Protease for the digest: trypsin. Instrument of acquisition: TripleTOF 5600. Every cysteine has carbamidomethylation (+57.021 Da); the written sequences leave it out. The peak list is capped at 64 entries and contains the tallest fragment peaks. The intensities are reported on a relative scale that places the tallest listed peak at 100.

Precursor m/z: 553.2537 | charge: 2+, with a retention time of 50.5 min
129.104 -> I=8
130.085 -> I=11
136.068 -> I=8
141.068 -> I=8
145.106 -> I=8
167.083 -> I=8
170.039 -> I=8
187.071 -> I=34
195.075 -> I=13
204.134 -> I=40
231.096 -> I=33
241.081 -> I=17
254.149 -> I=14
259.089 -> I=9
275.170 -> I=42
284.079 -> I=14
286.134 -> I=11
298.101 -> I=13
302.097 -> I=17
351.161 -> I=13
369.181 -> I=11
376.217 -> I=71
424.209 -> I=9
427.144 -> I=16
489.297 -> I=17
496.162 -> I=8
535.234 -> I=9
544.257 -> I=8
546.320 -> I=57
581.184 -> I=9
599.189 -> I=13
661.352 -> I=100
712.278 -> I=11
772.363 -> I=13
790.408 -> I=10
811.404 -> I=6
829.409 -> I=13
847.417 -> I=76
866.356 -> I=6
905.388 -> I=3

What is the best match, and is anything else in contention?
EEGEDGLTAGK
Estimated probability: 99%

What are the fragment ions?
y2 = 204.134; y3 = 275.170; y4 = 376.217; y5 = 489.297; y6 = 546.320; y7 = 661.352; y8 = 790.408; y9 = 847.417; y9(2+) = 424.209; b2 = 259.089; y1-NH3 = 130.085; y9-H2O = 829.409; b2-H2O = 241.081; b3-H2O = 298.101; b4-H2O = 427.144; b6-H2O = 599.189; b7-H2O = 712.278; a2 = 231.096; precursor-H2O(2+) = 544.257; internal EG = 187.071; internal GED = 302.097

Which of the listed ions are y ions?
y2, y3, y4, y5, y6, y7, y8 and y9.

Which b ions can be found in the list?
b2.

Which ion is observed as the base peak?
m/z 661.352 corresponds to y7, i.e. the last 7 residues (DGLTAGK), charge 1+.

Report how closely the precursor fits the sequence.
The computed m/z is 553.2540; the error is therefore -0.6 ppm.